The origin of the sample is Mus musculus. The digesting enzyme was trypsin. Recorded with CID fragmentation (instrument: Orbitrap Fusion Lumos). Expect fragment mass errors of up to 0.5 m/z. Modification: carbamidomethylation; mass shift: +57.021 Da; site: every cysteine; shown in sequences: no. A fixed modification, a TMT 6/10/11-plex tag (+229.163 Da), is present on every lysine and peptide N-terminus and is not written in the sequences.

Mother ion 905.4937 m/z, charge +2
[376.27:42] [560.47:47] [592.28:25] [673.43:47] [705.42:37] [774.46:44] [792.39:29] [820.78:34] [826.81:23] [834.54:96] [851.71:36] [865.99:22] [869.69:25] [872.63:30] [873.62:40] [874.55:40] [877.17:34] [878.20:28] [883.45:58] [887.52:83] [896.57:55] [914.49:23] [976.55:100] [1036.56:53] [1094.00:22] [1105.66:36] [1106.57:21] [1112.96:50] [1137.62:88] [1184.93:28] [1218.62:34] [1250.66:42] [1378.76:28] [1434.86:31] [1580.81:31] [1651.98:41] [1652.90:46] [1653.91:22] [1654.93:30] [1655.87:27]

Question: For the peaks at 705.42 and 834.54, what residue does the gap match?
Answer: The observed gap, 129.12, agrees with the residue mass of glutamate (E), 129.04.

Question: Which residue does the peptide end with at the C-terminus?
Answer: K, lysine.

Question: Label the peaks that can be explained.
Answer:
376.27  y1 +K
592.28  y3 +SE
705.42  y4 +L
834.54  y5 +E
1036.56  y7 +SD
1137.62  y8 +T
1250.66  y9 +L
1378.76  y10 +Q
560.47  b3 +TTQ
673.43  b4 +L
774.46  b5 +T
976.55  b7 +SD
1105.66  b8 +E
1218.62  b9 +L
1434.86  b11 +SE
896.57  precursor-H2O++
1106.57  b8 isotope

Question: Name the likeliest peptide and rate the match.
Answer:
1) TTQLTSDELSEK, very strong, 99%

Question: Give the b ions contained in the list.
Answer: b3, b4, b5, b7, b8, b9 and b11.

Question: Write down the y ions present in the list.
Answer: y1, y3, y4, y5, y7, y8, y9 and y10.

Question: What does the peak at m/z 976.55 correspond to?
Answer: Peak at m/z 976.55, assigned b7: the first 7 residues (TTQLTSD), charge 1+.

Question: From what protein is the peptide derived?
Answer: Metaxin-2 (Mtx2, O88441), residues 224 to 235.